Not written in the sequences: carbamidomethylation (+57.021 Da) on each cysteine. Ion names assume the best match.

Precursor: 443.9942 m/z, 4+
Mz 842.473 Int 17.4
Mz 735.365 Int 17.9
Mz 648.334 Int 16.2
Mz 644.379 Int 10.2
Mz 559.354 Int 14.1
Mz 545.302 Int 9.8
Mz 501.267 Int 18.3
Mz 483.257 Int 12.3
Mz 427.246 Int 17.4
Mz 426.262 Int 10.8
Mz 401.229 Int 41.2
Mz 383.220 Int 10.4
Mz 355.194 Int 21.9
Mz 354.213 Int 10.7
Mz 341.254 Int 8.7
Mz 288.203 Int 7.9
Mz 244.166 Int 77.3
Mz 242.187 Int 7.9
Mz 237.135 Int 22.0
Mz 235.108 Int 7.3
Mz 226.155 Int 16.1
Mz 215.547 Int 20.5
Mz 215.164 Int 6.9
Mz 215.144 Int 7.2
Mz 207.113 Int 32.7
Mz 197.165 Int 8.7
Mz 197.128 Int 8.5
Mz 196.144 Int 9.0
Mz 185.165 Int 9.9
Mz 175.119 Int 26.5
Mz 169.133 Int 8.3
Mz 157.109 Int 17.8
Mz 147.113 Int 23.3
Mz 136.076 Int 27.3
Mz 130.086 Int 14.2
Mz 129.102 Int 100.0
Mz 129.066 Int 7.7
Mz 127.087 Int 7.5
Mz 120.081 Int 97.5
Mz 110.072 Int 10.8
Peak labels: 147.113: y1; 244.166: y2; 501.267: y4; 648.334: y5; 735.365: y6; 242.187: b2; 341.254: b3; 842.473: b8; 129.102: y1-H2O; 130.086: y1-NH3; 226.155: y2-H2O; 354.213: y3-H2O; 355.194: y3-NH3; 483.257: y4-H2O; 169.133: internal PV-CO; 197.128: internal PV; 207.113: internal SF-CO; 235.108: internal SF; 120.081: imm F
Ranking: {"KLVNSKDGPVSFEQPK": 0.99}
Modifications: none | Theoretical neutral mass: 1771.9468 Da | Share of listed intensity explained: 63% | Bonds covered: 8 of 15 | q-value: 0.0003 | Order not shown by the fragments: K1-L2, N4-G8, P9-V10, E13-Q14

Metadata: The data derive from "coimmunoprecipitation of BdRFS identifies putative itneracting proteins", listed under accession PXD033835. The sample comes from Brachypodium distachyon. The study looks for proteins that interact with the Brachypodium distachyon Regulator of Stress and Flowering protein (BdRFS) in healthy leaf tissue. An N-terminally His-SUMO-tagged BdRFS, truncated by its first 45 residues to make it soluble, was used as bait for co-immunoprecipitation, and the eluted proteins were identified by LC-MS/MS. Co-IP eluates run briefly on 12.5% SDS-PAGE, excised as single band, reduced, alkylated, in-gel trypsin digested; nanoLC on C18 PepMap 25 cm, 30 min gradient; Q Exactive HF-X top-15 DDA with HCD. Conditions of this sample: material: leaf; health: healthy; extract: co-immunoprecipitation eluate, in-gel trypsin digest. Proteins were digested with trypsin. Fragments with a clear isotope pattern were recalculated as singly charged ions.